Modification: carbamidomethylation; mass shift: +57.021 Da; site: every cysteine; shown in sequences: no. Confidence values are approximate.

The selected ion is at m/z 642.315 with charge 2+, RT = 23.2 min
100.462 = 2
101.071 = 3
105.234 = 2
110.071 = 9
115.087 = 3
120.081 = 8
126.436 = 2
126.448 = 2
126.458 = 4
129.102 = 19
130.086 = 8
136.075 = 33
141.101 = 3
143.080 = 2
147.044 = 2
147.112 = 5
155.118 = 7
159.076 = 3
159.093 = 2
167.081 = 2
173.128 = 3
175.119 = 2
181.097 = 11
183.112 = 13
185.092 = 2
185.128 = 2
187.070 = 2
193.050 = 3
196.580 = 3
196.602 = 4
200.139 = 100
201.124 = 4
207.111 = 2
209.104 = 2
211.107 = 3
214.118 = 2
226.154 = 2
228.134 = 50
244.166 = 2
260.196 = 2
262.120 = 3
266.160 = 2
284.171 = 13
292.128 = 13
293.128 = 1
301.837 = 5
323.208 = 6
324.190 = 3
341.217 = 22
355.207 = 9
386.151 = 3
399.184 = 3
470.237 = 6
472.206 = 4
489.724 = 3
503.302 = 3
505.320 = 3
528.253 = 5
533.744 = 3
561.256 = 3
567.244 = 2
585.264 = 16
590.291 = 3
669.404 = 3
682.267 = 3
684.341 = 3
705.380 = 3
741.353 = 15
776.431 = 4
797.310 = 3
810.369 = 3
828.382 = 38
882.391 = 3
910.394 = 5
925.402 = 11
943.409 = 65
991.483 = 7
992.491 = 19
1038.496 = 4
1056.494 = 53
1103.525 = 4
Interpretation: NLLDSGVDDAHK (99%)
PTMs: none
Chemical formula: C53H86N16O21
Bonds covered: 9 of 11
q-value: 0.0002
Protein match: 3'(2'),5'-bisphosphate nucleotidase (SMACR_04112, A0A8S8ZIN2)
Protein positions: 266-277
Organism: Sordaria macrospora
Measured neutral mass: 1282.615 Da
Fragment annotation: 110.071 Imm-H | 129.102 y1-H2O | 130.086 y1-NH3 | 147.112 y1 | 159.076 DA-CO internal | 187.070 DA internal | 200.139 a2 | 209.104 AH internal | 211.107 b2-NH3 | 228.134 b2 | 266.160 y2-H2O | 284.171 y2 | 323.208 b3-H2O | 324.190 b3-NH3 | 341.217 b3 | 355.207 y3 | 470.237 y4 | 472.206 y9^2+ | 585.264 y5 | 741.353 y7 | 810.369 y8-H2O | 828.382 y8 | 925.402 y9-H2O | 943.409 y9 | 1056.494 y10

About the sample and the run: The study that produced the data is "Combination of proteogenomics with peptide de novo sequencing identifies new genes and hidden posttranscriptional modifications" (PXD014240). The sample was obtained from Sordaria macrospora. The sample: strain: R19027 (wild type); genotype: wild type; genome: PRJNA391581; material: mycelium; time: 7 days; medium: BMM liquid medium; method: trypsin digestion, pH 8. The digestion used trypsin.